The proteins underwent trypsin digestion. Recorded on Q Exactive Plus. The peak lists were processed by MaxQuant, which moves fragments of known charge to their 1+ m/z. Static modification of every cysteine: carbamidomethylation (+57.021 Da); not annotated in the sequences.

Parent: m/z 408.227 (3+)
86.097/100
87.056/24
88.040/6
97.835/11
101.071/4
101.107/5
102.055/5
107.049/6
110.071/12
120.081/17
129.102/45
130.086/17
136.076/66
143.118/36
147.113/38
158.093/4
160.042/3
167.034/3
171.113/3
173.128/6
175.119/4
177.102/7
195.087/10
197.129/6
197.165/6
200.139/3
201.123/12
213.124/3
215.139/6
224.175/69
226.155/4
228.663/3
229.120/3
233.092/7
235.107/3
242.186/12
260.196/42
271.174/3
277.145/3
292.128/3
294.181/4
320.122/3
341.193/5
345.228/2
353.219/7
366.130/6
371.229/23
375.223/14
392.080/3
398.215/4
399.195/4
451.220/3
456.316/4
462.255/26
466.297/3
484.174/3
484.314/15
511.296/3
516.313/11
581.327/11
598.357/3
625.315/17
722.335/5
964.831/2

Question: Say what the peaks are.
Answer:
  86.097 L/I immonium
  224.175 b2-H2O
  136.076 Y immonium
  129.102 y1-H2O
  260.196 y2
  147.113 y1
  462.255 y4
  87.056 N immonium
  371.229 b3
  625.315 y5
  130.086 y1-NH3
  484.314 b4
  375.223 y3
  201.123 internal-DI-CO
  242.186 b2
  581.327 b5-NH3
  353.219 b3-H2O
  88.040 D immonium
  366.130 internal-YSD
  101.107 a1
  102.055 E immonium
  722.335 y6-NH3
  456.316 a4
  598.357 b5
  466.297 b4-H2O
  229.120 internal-DI

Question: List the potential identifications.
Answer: KLEINYSDIK (0.99)

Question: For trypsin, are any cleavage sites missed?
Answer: No cut occurred after K1, so the count is 1.